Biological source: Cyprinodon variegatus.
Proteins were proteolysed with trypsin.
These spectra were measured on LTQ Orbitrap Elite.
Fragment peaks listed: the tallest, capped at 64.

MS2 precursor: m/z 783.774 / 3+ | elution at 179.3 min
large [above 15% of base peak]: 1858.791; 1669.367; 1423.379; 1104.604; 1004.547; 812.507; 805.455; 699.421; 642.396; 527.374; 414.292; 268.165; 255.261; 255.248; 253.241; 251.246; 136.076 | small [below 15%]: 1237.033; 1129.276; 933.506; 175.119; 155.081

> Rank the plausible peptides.
(+229.16)-ALLN(+0.98)GLYELQAQYPGLLSR
ID confidence: 95%

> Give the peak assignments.
| m/z | ion |
|---|---|
| 136.08 | imm(Y) |
| 155.08 | int PG |
| 175.12 | y1 |
| 268.17 | int PGL |
| 414.29 | b2 |
| 527.37 | b3 |
| 642.40 | b4 |
| 699.42 | b5 |
| 805.46 | y7 |
| 812.51 | b6 |
| 933.51 | y8 |
| 1004.55 | y9 |
| 1104.60 | b8 |

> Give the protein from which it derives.
4-aminobutyrate aminotransferase (A0A3Q2EGD5), residues 231 to 249 (other genes whose proteins hold it: 1).

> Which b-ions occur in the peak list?
b2, b3, b4, b5, b6 and b8.

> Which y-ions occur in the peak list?
y1, y7, y8 and y9.